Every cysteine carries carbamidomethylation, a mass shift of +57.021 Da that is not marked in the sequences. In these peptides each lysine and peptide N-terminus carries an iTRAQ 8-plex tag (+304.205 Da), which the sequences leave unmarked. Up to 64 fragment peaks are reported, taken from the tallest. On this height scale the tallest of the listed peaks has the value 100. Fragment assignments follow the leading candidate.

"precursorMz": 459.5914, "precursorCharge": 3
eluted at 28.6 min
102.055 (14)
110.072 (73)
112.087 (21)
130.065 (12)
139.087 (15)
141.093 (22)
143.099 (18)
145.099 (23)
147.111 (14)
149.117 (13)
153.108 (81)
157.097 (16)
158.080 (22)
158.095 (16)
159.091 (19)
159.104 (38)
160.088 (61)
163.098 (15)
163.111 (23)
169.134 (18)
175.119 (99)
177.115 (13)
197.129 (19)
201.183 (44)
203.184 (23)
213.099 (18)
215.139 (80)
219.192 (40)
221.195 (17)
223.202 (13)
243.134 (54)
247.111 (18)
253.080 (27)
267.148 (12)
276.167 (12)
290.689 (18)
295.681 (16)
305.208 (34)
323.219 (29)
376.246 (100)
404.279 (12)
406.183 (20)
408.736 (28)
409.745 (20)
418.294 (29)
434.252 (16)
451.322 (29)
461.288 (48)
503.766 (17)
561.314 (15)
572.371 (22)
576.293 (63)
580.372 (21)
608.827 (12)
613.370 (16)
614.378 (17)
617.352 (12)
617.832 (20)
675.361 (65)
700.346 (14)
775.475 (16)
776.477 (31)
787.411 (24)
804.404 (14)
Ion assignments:
y_1	175.119
b_4²⁺	408.736
y_6	787.411
imm. R-NH3	112.087
imm. W	159.091
b_2²⁺	295.681
y_1-NH3	158.095
b_1	434.252
y_4	561.314
imm. E	102.055
Proposed peptide: ERPELWSR
How sure: strong
Also possible: none
Formula: C54[13C]7H97N18[15N]O17; Theoretical neutral mass: 1375.7515 Da; Error: +0.6 ppm; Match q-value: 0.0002; Source protein: Lipoprotein receptor (C7M84_010832, A0A423T317); Location: 4-11; Protein's organism: Penaeus vannamei; Neutral mass: 1375.752 Da; Order not fixed by the main ion series: P3-E4, L5-S7

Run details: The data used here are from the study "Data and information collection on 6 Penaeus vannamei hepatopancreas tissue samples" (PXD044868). Species of origin: Penaeus vannamei. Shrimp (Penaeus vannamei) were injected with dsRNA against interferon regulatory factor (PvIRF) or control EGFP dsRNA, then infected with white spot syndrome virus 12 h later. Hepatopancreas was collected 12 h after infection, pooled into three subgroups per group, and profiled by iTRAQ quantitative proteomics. Sample details: material: hepatopancreas; treatment: white spot syndrome virus infection; time: 12 h post infection. The enzyme used for digestion was trypsin. Instrument | Q Exactive HF.